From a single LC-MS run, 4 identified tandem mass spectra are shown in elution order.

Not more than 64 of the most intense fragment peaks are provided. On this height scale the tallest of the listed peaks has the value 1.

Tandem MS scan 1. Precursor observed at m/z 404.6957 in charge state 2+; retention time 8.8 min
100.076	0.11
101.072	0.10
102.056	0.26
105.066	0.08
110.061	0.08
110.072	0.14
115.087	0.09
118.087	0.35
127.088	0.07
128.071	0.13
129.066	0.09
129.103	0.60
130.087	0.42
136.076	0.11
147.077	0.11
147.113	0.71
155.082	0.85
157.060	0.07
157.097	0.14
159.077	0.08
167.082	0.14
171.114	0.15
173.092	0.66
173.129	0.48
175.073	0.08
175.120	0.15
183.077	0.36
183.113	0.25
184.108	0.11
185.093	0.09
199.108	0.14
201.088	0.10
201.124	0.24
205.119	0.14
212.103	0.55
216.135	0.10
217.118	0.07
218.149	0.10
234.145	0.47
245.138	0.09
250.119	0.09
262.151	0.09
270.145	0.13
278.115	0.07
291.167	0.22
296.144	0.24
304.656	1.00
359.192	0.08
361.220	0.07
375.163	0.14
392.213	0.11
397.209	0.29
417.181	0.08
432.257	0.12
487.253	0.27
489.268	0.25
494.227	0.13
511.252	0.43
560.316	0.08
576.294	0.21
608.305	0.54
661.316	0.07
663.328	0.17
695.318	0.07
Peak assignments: 147.11 y1, 234.15 y2, 397.21 y3, 511.25 y4, 608.31 y5, 304.66 y5^2, 201.09 b2, 129.10 y1-H2O, 130.09 y1-NH3, 216.14 y2-H2O, 217.12 y2-NH3, 494.23 y4-NH3, 296.14 y5-NH3^2, 183.08 b2-H2O, 102.06 a1, 173.09 a2, 270.15 a3, 184.11 internal-PN-CO, 212.10 internal-PN, 250.12 internal-NY-CO, 278.12 internal-NY, 136.08 Imm-Y
Peptide call: EAPNYSK
How sure: highly likely, 90%
Monoisotopic mass: 807.3763 Da
Error: +0.7 ppm
Neutral mass: 807.377 Da

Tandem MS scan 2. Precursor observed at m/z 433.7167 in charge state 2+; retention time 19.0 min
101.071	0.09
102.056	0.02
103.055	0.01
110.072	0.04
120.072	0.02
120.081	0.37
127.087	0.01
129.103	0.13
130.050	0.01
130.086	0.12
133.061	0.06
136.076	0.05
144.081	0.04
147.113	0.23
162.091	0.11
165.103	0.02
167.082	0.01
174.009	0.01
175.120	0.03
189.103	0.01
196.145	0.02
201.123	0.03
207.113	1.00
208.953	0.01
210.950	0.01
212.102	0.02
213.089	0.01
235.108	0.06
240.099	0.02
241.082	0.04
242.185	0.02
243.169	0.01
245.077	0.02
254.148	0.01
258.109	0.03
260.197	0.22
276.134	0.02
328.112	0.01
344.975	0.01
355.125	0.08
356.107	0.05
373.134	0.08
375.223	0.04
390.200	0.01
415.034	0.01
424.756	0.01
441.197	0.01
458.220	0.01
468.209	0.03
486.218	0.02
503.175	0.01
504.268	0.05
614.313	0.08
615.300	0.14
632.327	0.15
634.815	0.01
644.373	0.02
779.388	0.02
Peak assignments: 147.11 y1, 260.20 y2, 375.22 y3, 504.27 y4, 632.33 y5, 779.39 y6, 390.20 y6^2, 235.11 b2, 129.10 y1-H2O, 130.09 y1-NH3, 242.19 y2-H2O, 243.17 y2-NH3, 614.31 y5-H2O, 615.30 y5-NH3, 207.11 a2, 240.10 internal-QE-H2O, 245.08 internal-ED, 258.11 internal-QE, 276.13 internal-FQ, 355.13 internal-QED-H2O, 373.13 internal-QED, 486.22 internal-QEDI, 101.07 Imm-Q, 102.06 Imm-E, 120.08 Imm-F
Peptide call: SFQEDIK
How sure: highly likely, 95%
Monoisotopic mass: 865.4181 Da
Error: +0.8 ppm
Neutral mass: 865.419 Da

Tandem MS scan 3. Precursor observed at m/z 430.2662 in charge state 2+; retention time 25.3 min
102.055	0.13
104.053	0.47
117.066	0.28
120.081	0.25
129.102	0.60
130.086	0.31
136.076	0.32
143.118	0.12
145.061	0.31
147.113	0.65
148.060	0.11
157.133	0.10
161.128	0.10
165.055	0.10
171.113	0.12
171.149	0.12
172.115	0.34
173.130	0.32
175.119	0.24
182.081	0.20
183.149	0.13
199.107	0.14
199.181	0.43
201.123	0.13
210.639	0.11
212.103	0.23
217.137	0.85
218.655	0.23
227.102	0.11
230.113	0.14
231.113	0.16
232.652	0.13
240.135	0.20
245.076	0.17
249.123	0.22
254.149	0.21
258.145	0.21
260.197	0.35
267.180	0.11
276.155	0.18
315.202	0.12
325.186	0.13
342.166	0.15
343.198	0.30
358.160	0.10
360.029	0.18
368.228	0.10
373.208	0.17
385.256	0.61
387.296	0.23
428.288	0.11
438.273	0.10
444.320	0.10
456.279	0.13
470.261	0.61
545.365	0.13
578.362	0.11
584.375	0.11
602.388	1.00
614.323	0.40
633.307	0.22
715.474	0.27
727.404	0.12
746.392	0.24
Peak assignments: 147.11 y1, 260.20 y2, 444.32 y4, 545.37 y5, 602.39 y6, 715.47 y7, 145.06 b2, 258.15 b3, 129.10 y1-H2O, 130.09 y1-NH3, 584.38 y6-H2O, 240.14 b3-H2O, 117.07 a2, 212.10 internal-GTA-H2O, 230.11 internal-GTA, 343.20 internal-LGTA
Peptide call: GSLGTAIIK
How sure: highly likely, 95%
Monoisotopic mass: 858.5175 Da
Error: +0.4 ppm
Neutral mass: 858.518 Da

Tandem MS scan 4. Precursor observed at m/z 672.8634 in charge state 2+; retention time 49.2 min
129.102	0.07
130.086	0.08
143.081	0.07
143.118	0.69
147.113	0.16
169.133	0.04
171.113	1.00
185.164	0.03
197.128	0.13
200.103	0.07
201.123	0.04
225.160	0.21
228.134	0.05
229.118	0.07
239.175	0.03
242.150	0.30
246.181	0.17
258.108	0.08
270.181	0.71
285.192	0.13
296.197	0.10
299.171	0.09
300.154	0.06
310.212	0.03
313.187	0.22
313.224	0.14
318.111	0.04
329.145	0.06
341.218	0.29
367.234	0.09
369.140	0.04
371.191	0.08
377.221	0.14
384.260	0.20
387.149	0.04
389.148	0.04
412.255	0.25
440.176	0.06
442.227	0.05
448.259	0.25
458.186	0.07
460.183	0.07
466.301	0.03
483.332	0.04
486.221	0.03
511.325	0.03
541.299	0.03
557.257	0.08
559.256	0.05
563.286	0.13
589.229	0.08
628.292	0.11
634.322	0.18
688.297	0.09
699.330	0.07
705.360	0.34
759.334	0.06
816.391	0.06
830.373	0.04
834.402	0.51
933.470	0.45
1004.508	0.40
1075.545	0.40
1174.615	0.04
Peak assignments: 147.11 y1, 246.18 y2, 377.22 y3, 448.26 y4, 563.29 y5, 634.32 y6, 705.36 y7, 834.40 y8, 933.47 y9, 1004.51 y10, 1075.55 y11, 1174.62 y12, 171.11 b2, 270.18 b3, 341.22 b4, 412.26 b5, 511.33 b6, 129.10 y1-H2O, 130.09 y1-NH3, 816.39 y8-H2O, 143.12 a2, 313.22 a4, 384.26 a5, 483.33 a6, 143.08 internal-AA, 201.12 internal-VE-CO, 229.12 internal-VE, 242.15 internal-VAA, 258.11 internal-AAD, 300.15 internal-AVE, 318.11 internal-DAM, 329.15 internal-AADA, 371.19 internal-AAVE, 387.15 internal-EAAD, 389.15 internal-ADAM
Peptide call: GLVAAVEAADAMVK
How sure: almost certain, 99%
Monoisotopic mass: 1343.7119 Da
Error: +0.3 ppm
Neutral mass: 1343.712 Da

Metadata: Proteolysis was carried out with trypsin. Tandem mass spectra were obtained on Q Exactive HF by means of HCD fragmentation.